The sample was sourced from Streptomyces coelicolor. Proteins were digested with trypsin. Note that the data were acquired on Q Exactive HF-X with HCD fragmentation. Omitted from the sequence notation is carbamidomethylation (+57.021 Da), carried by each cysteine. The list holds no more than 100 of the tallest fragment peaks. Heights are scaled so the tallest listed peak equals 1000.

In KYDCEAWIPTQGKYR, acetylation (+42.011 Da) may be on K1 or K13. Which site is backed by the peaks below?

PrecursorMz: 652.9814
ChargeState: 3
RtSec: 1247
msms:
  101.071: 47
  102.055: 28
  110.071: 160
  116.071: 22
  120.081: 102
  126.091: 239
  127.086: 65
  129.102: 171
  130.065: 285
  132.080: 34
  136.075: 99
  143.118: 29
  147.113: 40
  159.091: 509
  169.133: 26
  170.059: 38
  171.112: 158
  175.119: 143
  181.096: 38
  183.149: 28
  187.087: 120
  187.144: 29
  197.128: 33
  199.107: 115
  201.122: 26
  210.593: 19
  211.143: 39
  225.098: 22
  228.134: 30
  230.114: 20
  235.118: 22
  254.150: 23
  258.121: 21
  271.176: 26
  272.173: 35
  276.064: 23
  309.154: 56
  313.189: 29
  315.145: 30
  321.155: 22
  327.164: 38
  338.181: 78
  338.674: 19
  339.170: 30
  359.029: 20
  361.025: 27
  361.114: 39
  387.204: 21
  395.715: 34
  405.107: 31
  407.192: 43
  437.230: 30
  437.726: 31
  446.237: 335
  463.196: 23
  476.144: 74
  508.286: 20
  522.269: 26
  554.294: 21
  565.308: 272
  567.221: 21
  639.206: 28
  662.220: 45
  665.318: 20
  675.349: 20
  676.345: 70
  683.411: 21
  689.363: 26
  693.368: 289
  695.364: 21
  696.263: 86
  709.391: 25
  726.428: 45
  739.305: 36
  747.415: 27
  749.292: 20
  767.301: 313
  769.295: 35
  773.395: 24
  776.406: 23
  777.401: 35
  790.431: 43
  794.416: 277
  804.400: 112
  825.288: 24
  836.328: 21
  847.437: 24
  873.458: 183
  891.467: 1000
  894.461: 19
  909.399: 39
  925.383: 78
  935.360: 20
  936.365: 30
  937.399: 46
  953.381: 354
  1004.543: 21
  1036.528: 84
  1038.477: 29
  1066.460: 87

So it is K13: KYDCEAWIPTQGK[Acetyl]YR. y7²⁺ at 446.237, y7 at 891.467 and b7 at 953.381: consistent with K13, not with K1.

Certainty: confident, 99%
Fragment annotation: 891.467 is y7; 159.091 is immonium W; 953.381 is b7; 446.237 is y7²⁺; 767.301 is b6; 693.368 is y5; 794.416 is y6; 565.308 is y4; 126.091 is immonium K(ac)-NH3; 873.458 is y7-H2O; 171.112 is int PT-CO; 175.119 is y1; 199.107 is int PT; 136.075 is immonium Y; 1066.460 is b8; 696.263 is b5; 925.383 is a7; 338.181 is y2; 476.144 is int DCEA; 676.345 is y5-NH3; 309.154 is int PTQ-H2O; 101.071 is immonium Q; 407.192 is b3; 211.143 is int IP; 361.114 is int CEA; 327.164 is int PTQ; 181.096 is int PT-H2O; 739.305 is a6; 437.726 is y7-NH3²⁺; 405.107 is int DCE; 228.134 is int GK[Acetyl]; 437.230 is y7-H2O²⁺; 143.118 is immonium K(ac); 102.055 is immonium E; 183.149 is int IP-CO; 776.406 is y6-H2O; 276.064 is int DC; 321.155 is y2-NH3; 1004.543 is y8; 258.121 is int AW; 567.221 is b4; 554.294 is int PTQGK[Acetyl]; 749.292 is b6-H2O; 508.286 is y3; 230.114 is int TQ; 338.674 is y5-NH3²⁺